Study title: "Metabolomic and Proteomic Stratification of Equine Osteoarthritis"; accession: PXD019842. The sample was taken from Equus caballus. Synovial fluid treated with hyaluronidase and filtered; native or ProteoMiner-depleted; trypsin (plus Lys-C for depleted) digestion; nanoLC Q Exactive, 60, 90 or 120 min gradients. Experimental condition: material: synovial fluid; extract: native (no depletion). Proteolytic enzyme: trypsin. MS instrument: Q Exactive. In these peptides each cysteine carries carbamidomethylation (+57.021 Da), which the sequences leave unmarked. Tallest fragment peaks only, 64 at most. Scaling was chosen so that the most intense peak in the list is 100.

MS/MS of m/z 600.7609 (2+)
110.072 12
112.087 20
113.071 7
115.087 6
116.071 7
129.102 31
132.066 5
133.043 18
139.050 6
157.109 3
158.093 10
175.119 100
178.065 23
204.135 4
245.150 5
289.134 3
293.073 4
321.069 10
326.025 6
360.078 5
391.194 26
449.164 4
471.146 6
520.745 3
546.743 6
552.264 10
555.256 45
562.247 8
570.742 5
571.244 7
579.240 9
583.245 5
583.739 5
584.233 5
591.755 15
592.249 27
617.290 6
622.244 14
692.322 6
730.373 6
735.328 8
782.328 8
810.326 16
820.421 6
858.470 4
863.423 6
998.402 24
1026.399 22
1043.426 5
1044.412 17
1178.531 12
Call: unknown
Precursor neutral mass: 1199.507 Da